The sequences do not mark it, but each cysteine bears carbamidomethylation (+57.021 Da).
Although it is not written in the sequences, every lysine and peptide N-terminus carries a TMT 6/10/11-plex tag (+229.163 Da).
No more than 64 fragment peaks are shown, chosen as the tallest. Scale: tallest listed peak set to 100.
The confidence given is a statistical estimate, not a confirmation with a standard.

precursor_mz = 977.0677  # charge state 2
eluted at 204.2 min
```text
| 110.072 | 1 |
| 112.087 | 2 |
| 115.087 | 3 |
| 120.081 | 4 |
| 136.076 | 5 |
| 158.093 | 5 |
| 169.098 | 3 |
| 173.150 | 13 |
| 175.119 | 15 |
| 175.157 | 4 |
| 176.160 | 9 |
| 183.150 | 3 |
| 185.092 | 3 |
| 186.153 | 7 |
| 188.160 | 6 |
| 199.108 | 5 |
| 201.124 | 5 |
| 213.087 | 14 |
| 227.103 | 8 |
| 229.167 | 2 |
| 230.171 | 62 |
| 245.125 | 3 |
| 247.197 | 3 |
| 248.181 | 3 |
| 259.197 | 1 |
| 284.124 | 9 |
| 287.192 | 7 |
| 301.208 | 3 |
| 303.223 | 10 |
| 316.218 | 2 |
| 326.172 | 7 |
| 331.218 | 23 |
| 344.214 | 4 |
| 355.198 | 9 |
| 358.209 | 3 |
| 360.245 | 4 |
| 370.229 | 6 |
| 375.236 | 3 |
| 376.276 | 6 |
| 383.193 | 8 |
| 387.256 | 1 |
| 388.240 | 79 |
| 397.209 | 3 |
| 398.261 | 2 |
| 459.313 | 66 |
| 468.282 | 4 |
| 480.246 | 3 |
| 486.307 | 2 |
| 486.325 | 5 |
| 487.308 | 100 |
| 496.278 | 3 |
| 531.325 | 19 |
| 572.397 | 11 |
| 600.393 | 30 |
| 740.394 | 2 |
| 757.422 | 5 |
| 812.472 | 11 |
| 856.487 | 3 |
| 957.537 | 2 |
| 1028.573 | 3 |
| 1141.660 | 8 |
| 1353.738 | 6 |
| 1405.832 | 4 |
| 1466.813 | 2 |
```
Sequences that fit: {"TGVIPDIATVPEGVLSR": "firm"}
Formula: C84[13C]4H150N21[15N]O27; Monoisotopic mass: 1952.1145 Da; Cleavages seen: 12 of 16; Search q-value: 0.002; Order not shown by the fragments: P5-D6, P11-E12, G13-V14, L15-S16
What each peak is: 175.119 y1; 375.236 y3; 531.325 y5; 757.422 y7; 856.487 y8; 957.537 y9; 1028.573 y10; 1141.660 y11; 1353.738 y13; 1466.813 y14; 331.218 b1; 388.240 b2; 487.308 b3; 600.393 b4; 812.472 b6; 158.093 y1-NH3; 245.125 y2-NH3; 358.209 y3-NH3; 740.394 y7-NH3; 370.229 b2-H2O; 303.223 a1; 360.245 a2; 459.313 a3; 572.397 a4; 185.092 int. PD-CO; 199.108 int. PE-CO; 201.124 int. TV; 213.087 int. PD; 227.103 int. PE; 284.124 int. PEG; 326.172 int. IPD; 383.193 int. VPEG; 397.209 int. PDIA; 496.278 int. PEGVL; 112.087 immonium R-NH3; 230.171 whole tag

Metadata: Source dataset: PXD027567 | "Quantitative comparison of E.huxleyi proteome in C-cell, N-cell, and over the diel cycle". The biological material was derived from Emiliania huxleyi. Cleavage enzyme: trypsin. Note that the data were acquired on Q Exactive HF with HCD fragmentation.